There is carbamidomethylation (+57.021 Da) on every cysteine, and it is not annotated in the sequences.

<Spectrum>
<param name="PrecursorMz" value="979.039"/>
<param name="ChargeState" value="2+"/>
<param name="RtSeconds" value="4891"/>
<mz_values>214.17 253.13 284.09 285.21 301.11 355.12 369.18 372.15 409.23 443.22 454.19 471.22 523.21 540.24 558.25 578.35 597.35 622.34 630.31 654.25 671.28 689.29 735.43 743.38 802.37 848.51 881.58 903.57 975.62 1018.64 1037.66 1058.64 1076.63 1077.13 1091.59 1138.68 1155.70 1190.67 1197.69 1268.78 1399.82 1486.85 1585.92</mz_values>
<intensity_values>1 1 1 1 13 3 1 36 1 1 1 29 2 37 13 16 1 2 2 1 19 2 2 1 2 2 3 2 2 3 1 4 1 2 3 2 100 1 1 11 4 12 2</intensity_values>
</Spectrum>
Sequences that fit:
* (carb)-QEAVSMIPPLLLNVRPH - 0.99
Mods: carbamylation on the N-terminus
Calculated monoisotopic mass: 1956.0615 Da
Matched intensity: 91%
Neutral mass: 1956.063 Da
Order not shown by the fragments: Q1-E2, P9-L10, N13-V14, P16-H17
Matched peaks:
- y2, 253.13
- b2-NH3, 284.09
- b2, 301.11
- b3-NH3, 355.12
- b3, 372.15
- y3, 409.23
- a4, 443.22
- b4-NH3, 454.19
- b4, 471.22
- b5-H2O, 540.24
- b5, 558.25
- y10^2, 578.35
- y5, 622.34
- b6-H2O, 671.28
- b6, 689.29
- b7, 802.37
- y7, 848.51
- y9, 1058.64
- y10-NH3, 1138.68
- y10, 1155.70
- y11, 1268.78
- y12, 1399.82
- y13, 1486.85
- y14, 1585.92

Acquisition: Sampled organism(s): Homo sapiens. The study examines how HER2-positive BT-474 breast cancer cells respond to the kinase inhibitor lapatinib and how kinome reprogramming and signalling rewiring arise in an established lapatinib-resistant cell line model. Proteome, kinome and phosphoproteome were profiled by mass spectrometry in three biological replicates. The sample: strain: BT-474; material: cultured breast cancer cells; extract: full proteome, hydrophilic strong anion exchange fractionation; fraction: 5. Fragmentation used: HCD.